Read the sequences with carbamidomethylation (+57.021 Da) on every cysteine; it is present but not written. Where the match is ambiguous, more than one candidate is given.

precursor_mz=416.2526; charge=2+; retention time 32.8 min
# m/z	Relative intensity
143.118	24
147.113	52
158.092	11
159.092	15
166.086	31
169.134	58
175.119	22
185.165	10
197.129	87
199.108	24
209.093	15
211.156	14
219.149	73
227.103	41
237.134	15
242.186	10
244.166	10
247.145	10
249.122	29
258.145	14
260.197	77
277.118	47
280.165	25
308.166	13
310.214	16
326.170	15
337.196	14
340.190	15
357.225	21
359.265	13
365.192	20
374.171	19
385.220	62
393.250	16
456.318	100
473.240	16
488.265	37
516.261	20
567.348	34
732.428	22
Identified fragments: y1 +K (147.113), y2 +I (260.197), y3 +V (359.265), y4 +P (456.318), y6 +FE (732.428), b2 +VF (247.145), b4 +EP (473.240), y2-H2O (242.186), y5-H2O (567.348), a2 (219.149), internal-PVI (310.214), internal-EPV (326.170), internal-FEP (374.171)
Possible peptides:
- VFEPVIK [firm, 99%]
PTMs: none
Precursor mass error: +0.5 ppm
Explained intensity: 39%
Cleavages seen: 6 of 6
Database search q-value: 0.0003
Source protein: Probable endonuclease LCL3 (MMYC01_207654, A0A175VX81)
Protein positions: 854-860
Species: Madurella mycetomatis

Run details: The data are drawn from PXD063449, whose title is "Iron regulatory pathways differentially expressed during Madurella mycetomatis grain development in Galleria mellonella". Organism(s): Madurella mycetomatis. The sample: strain: MM55; material: mycelia; treatment: iron limitation; time: 7 days; medium: iron-deplete yeast nitrogen base with glucose and glutamine, pH 6.5; extract: SDS lysate, FASP tryptic digest. The digest was prepared with trypsin. Setup: Q Exactive, HCD.